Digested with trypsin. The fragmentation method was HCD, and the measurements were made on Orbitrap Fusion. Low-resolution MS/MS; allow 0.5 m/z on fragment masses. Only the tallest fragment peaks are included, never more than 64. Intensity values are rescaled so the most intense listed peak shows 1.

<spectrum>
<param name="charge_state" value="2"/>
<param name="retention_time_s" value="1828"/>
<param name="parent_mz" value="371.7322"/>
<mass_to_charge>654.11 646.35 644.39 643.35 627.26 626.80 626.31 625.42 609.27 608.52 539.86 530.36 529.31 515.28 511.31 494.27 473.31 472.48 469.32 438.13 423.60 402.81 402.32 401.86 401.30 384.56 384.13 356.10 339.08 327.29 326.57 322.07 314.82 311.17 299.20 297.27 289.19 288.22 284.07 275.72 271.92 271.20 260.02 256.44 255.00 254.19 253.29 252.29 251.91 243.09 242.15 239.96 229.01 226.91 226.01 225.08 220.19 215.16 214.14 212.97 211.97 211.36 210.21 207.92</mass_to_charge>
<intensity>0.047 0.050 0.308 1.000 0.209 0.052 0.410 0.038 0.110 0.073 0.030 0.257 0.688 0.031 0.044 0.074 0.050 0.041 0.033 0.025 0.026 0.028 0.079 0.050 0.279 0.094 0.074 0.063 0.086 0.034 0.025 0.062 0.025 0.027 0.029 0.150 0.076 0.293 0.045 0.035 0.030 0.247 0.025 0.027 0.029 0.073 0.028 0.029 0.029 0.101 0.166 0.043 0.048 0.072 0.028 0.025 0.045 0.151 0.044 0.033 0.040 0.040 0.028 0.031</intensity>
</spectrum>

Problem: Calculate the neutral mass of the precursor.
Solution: 741.450 Da, from (m/z − 1.00728) × 2.

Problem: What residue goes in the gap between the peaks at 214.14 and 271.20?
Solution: Difference 57.06, in line with glycine (G) (residue mass 57.02).

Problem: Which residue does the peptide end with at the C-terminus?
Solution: R (arginine).

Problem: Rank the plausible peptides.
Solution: VNGALLR (confidence 0.98)

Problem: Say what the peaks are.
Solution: 288.22 y(2) | 401.30 y(3) | 529.31 y(5) | 643.35 y(6) | 214.14 b(2) | 271.20 b(3) | 254.19 b(3)-NH3 | 530.36 y(5) 13C | 644.39 y(6) 13C

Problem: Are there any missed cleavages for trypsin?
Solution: Count: 0.